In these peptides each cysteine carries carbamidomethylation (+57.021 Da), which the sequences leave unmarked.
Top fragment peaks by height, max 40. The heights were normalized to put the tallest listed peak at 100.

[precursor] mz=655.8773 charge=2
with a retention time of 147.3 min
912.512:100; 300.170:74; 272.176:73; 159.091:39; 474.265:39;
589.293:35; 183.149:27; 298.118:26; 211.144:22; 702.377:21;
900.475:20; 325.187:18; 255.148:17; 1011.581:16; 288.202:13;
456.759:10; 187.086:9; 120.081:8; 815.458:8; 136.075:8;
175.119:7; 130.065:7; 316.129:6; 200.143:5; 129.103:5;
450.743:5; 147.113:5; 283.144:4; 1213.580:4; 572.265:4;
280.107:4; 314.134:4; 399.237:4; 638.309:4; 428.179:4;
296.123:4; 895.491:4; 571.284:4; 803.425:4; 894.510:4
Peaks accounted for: 175.119 y1 +R | 288.202 y2 +I | 474.265 y4 +GE | 589.293 y5 +N(+0.98) | 702.377 y6 +L | 815.458 y7 +L | 912.512 y8 +P | 456.759 y8²⁺ | 1011.581 y9 +V | 300.170 b2 +WL | 399.237 b3 +V | 894.510 b8 | 571.284 y5-H2O | 572.265 y5-NH3 | 895.491 y8-NH3 | 272.176 a2 | 183.149 internal PL-CO | 211.144 internal PL | 159.091 immonium W
First choice: WLVPLLN(+0.98)GEIR
Reliability: very strong, 99%
Modified residues: deamidation on N7; Molecular formula: C62H99N15O16; Theoretical neutral mass: 1309.7394 Da; Precursor mass error: +0.5 ppm; Matched intensity: 75%; Bonds covered: 9 of 10; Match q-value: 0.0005; From protein: Acyl-CoA dehydrogenase (DPMN_187919, A0A9D4DPW6); Residues: 134-144; Neutral mass: 1309.740 Da

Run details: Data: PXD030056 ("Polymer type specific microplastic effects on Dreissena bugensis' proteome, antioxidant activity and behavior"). Biological source: Dreissena rostriformis bugensis. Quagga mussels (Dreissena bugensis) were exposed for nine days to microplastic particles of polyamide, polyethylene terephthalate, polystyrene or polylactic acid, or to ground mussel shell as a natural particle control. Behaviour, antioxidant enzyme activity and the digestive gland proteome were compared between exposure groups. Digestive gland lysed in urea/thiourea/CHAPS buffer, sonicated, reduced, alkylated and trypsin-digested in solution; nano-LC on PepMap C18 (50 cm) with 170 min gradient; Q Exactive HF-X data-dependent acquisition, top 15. Experimental condition: material: digestive gland. The digesting enzyme was trypsin. Instrument | Q Exactive HF-X.